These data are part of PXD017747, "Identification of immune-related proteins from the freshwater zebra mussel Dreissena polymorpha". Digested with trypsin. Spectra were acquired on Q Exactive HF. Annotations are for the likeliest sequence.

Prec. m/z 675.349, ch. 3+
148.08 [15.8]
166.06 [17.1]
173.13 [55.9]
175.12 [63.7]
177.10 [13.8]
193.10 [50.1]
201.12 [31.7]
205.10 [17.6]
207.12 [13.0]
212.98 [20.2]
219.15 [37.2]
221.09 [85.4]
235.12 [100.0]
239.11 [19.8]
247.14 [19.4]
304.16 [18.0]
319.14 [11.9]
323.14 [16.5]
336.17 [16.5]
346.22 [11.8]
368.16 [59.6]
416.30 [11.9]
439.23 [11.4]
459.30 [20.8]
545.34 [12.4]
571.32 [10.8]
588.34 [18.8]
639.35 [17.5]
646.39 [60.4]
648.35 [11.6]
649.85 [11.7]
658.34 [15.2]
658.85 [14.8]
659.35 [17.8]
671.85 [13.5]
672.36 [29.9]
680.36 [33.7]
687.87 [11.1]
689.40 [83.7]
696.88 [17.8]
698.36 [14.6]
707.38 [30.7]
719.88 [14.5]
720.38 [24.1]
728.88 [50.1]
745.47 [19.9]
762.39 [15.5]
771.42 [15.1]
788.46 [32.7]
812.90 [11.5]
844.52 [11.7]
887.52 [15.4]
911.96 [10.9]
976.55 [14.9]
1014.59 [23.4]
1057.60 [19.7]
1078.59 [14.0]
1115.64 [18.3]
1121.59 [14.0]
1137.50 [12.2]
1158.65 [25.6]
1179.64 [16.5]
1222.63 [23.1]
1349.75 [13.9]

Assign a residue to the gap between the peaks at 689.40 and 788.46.
They sit 99.06 apart, and that matches valine (V) (residue mass 99.07).

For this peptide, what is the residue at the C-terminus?
Arginine, R.

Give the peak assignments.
[(175.12, "y1 +R"), (346.22, "y2 +K(carb)"), (459.30, "y3 +L"), (588.34, "y4 +E"), (689.40, "y5 +T"), (788.46, "y6 +V"), (887.52, "y7 +V"), (1121.59, "y9 +SM(ox)"), (1222.63, "y10 +T"), (680.36, "y11²⁺ +H"), (728.88, "y12²⁺ +P"), (221.09, "b2 +YG"), (368.16, "b3 +F"), (1137.50, "b10"), (571.32, "y4-NH3"), (672.36, "y5-NH3"), (1057.60, "y9-CH4SO"), (1158.65, "y10-CH4SO"), (648.35, "y11-CH4SO²⁺"), (671.85, "y11-NH3²⁺"), (696.88, "y12-CH4SO²⁺"), (719.88, "y12-H2O²⁺"), (720.38, "y12-NH3²⁺"), (193.10, "a2"), (173.13, "internal VT-CO"), (177.10, "internal GF-CO"), (201.12, "internal VT"), (205.10, "internal GF"), (207.12, "internal PH-CO"), (219.15, "internal FV-CO"), (235.12, "internal PH"), (239.11, "internal HT"), (247.14, "internal FV"), (304.16, "internal GFV"), (336.17, "internal TPH")]

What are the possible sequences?
YGFVTPHTSM(ox)VVTELK(carb)R (90%)

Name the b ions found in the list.
b2, b3 and b10.

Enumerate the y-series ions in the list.
y1, y2, y3, y4, y5, y6, y7, y9, y10, y11 and y12.

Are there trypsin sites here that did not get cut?
Count: 0.